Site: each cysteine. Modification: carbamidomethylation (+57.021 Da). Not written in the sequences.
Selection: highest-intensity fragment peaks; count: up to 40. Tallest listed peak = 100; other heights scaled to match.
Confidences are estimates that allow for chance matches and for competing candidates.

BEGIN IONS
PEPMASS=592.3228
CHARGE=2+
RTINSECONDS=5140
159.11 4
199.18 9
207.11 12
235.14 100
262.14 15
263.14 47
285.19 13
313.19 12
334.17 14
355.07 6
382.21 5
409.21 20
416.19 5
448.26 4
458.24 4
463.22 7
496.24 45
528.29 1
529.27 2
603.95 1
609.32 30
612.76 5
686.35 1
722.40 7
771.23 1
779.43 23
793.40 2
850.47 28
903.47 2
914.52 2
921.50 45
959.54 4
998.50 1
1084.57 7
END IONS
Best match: VYAAGILSFDK
Assignment confidence: near certain, 99%
Also possible: none found
Modifications: none | Calculated monoisotopic mass: 1182.6285 Da | Precursor mass error: +2.2 ppm | Matched intensity: 82% | Cleavages seen: 9 of 10 | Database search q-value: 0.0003 | Precursor neutral mass: 1182.631 Da
Peak labels: 235.14 a2, 262.14 y2, 263.14 b2, 313.19 internal-AAGI, 334.17 b3, 409.21 y3, 463.22 internal-LSFD, 496.24 y4, 609.32 y5, 722.40 y6, 779.43 y7, 850.47 y8, 921.50 y9, 1084.57 y10

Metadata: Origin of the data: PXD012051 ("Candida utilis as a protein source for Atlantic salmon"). The biological source of the sample is Salmo salar. Digestion protease: trypsin. Spectrometer: Q Exactive.